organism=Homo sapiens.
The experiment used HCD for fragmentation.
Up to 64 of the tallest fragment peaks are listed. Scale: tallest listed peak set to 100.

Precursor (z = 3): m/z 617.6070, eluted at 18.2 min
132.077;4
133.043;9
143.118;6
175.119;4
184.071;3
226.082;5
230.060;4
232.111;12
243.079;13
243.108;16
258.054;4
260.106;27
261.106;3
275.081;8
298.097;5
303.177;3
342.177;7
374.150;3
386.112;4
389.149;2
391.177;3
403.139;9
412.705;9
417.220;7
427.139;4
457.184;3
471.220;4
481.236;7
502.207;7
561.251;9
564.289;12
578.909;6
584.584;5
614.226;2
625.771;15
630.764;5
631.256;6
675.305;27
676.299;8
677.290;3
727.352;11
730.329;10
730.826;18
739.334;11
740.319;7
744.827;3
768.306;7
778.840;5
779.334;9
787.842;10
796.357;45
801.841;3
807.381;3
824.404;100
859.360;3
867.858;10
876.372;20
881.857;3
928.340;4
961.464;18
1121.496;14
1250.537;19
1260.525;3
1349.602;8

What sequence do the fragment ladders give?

Since the precursor at m/z 617.6070 has charge 3+, its neutral mass is 1849.799 Da.

y series | from C-terminus | start H2O + H+ (19.018):
y1 175.119: +156.101 = R
y2 303.177: +128.058 = Q
y3 417.220: +114.043 = N
y4 564.289: +147.069 = F
y5 727.352: +163.063 = Y
y6 824.404: +97.052 = P
y7 961.464: +137.060 = H
y8 1121.496: +160.032 = C(+57.02)
y9 1250.537: +129.041 = E
y10 1349.602: +99.065 = V
What is left from the last y ion to MH+: 501.20 = a gap that this step does not resolve

b-ion ladder, read starting at the N-terminus, from a single proton (1.007):
b2 260.106: +259.099 = a gap (could be C(+57.02) + V, or M + Q, in either order)
b3 374.150: +114.044 = N
b4 502.207: +128.057 = Q

These steps get as far as [gap 259.099]NQVEC[+57.0215]HPYFNQR, leaving the gaps open.

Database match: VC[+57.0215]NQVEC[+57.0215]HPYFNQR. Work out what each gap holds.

259.099 Da is VC[+57.0215], whose residues add up to 259.099.
The whole peptide comes to 1849.799 Da, against 1849.799 measured.

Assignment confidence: firm
Peak identities: 175.119 (y1); 303.177 (y2); 417.220 (y3); 564.289 (y4); 727.352 (y5); 824.404 (y6); 412.705 (y6^2); 961.464 (y7); 481.236 (y7^2); 1121.496 (y8); 561.251 (y8^2); 1250.537 (y9); 625.771 (y9^2); 1349.602 (y10); 675.305 (y10^2); 739.334 (y11^2); 796.357 (y12^2); 876.372 (y13^2); 584.584 (y13^3); 260.106 (b2); 374.150 (b3); 502.207 (b4); 807.381 (y6-NH3); 730.826 (y11-NH3^2); 787.842 (y12-NH3^2); 867.858 (y13-NH3^2); 232.111 (a2); 243.108 (int(NQ)); 275.081 (int(C[+57.0215]N)); 298.097 (int(C[+57.0215]H)); 342.177 (int(NQV)); 389.149 (int(VEC[+57.0215])); 403.139 (int(C[+57.0215]NQ)); 427.139 (int(EC[+57.0215]H)); 471.220 (int(NQVE)); 133.043 (imm C(cam))